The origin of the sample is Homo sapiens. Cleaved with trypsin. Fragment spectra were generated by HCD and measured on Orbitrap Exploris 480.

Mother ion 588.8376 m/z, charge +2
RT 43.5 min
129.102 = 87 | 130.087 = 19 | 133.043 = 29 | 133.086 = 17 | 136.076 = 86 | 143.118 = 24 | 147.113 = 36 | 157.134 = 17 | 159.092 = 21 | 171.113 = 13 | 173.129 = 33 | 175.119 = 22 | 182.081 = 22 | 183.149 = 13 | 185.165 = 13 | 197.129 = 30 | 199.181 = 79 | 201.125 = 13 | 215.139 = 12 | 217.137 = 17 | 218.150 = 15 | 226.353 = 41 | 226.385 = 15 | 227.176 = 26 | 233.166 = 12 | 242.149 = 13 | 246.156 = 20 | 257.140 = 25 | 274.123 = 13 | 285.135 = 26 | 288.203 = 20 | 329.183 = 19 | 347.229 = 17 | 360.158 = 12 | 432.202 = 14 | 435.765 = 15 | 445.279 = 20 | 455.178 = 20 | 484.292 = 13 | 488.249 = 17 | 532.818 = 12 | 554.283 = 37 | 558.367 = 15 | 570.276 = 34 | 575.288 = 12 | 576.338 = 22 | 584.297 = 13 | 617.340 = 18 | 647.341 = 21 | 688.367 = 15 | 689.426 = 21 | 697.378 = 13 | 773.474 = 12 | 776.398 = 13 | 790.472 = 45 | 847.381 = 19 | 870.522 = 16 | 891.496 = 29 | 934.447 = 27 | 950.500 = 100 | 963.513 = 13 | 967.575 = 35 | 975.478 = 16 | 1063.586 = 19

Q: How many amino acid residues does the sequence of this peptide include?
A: A total of 10 residues.

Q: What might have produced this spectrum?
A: ILC(cam)TLTQSLK (confident)

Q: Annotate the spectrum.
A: 129.102 y1-18, 130.087 y1-17, 133.043 immonium C(cam), 147.113 y1, 199.181 a2, 227.176 b2, 329.183 int QSL, 347.229 y3, 488.249 b4, 576.338 y5, 689.426 y6, 790.472 y7, 950.500 y8, 1063.586 y9

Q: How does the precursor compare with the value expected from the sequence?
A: A theoretical m/z of 588.8365 puts the error at +1.9 ppm.

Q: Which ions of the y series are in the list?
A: y1, y3, y5, y6, y7, y8 and y9.

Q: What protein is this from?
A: SH3 and multiple ankyrin repeat domains protein 2 (SHANK2, Q9UPX8), residues 87 to 96.

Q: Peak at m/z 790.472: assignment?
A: mz=790.472; ion=y7; description=the last 7 residues (TLTQSLK), charge 1+